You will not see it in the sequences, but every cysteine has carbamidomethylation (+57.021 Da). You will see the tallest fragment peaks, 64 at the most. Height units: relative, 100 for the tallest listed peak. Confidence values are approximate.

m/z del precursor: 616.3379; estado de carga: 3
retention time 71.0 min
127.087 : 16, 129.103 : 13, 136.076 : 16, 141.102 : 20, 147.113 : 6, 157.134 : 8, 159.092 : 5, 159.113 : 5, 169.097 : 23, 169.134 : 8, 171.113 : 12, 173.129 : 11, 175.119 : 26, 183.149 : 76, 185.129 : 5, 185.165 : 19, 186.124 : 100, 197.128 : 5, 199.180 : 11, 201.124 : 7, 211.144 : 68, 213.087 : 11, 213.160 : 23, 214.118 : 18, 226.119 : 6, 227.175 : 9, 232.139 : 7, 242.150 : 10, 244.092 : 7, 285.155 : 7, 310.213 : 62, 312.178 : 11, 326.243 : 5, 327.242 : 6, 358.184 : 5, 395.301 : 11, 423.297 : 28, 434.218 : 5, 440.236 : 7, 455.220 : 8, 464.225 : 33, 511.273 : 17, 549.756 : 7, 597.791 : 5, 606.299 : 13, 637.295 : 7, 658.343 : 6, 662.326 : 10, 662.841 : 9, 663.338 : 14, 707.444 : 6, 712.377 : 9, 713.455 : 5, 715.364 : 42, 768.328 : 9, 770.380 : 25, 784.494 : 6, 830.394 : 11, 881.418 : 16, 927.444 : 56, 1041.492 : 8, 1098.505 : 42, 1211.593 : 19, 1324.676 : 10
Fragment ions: [(175.119, "y(1)"), (312.178, "y(2)"), (440.236, "y(3)"), (511.273, "y(4)"), (658.343, "y(5)"), (715.364, "y(6)"), (358.184, "y(6)^2+"), (830.394, "y(7)"), (927.444, "y(8)"), (464.225, "y(8)^2+"), (1041.492, "y(9)"), (1098.505, "y(10)"), (549.756, "y(10)^2+"), (1211.593, "y(11)"), (606.299, "y(11)^2+"), (1324.676, "y(12)"), (662.841, "y(12)^2+"), (712.377, "y(13)^2+"), (214.118, "b(2)"), (455.220, "y(8)-H2O^2+"), (597.791, "y(11)-NH3^2+"), (186.124, "a(2)"), (169.134, "int(VP-CO)"), (171.113, "int(IG)"), (183.149, "int(PI-CO)"), (185.165, "int(IV-CO)"), (197.128, "int(VP)"), (199.180, "int(II-CO)"), (211.144, "int(PI)"), (213.087, "int(PD)"), (213.160, "int(IV)"), (227.175, "int(II)"), (285.155, "int(IGN)"), (310.213, "int(VPI)"), (326.243, "int(IVI)"), (423.297, "int(PIVI)"), (663.338, "y(12)^2+ isotope")]
ID: NVPIVIIGNPDGFAQHR
ID confidence: very high
Error: +3.7 ppm | Matched intensity: 75% | Source protein: Response regulator FrzS (frzS, Q1D4U9) | Residues: 77-93 | Protein's organism: Myxococcus xanthus | Order not fixed by the main ion series: N1-V2, P3-I4

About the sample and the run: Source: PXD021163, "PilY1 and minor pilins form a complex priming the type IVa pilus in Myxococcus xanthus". The sample is from Myxococcus xanthus DK 1622. Experimental condition: strain: DK1622 derivative. Protease for the digest: trypsin. The spectra were recorded on Q Exactive.